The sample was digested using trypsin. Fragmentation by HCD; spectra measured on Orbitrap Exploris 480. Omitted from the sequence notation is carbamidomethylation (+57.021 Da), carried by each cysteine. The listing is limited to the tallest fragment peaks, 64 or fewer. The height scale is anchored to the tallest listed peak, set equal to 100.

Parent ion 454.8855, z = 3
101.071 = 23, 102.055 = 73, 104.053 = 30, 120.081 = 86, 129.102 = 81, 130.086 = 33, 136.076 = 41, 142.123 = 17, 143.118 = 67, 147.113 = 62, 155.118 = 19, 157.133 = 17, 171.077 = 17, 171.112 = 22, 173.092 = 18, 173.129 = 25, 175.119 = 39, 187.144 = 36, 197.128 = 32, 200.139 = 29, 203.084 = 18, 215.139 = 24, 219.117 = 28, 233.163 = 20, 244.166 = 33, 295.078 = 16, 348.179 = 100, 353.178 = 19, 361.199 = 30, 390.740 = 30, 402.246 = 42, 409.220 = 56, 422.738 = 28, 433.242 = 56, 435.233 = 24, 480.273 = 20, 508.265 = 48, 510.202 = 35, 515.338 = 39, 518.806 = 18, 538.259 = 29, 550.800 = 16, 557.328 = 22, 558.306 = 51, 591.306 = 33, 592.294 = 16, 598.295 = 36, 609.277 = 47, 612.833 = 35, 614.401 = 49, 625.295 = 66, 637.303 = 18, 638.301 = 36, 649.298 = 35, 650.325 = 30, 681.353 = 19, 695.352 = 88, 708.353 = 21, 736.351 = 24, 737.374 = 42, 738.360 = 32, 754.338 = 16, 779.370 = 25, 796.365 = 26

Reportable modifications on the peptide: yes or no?
No, nothing to report.

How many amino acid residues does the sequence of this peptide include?
It has 11 residues.

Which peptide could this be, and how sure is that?
RFGFTESEYAR [0.99]

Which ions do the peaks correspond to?
102.055,imm E
120.081,imm F
136.076,imm Y
175.119,y1
361.199,b3
409.220,y3
480.273,a4
508.265,b4
538.259,y4
591.306,b5-H2O
592.294,b5-NH3
625.295,y5
738.360,b6
754.338,y6

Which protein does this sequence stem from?
Peptidase M16 inactive domain protein (BILFYP9_03459, A0A6N2WHT5, Bacteroides intestinalis), residues 386 to 396; number of other genes with the same peptide: 7.

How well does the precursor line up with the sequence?
The calculated m/z is 454.8861, so the error is -1.3 ppm.

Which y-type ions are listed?
y1, y3, y4, y5 and y6.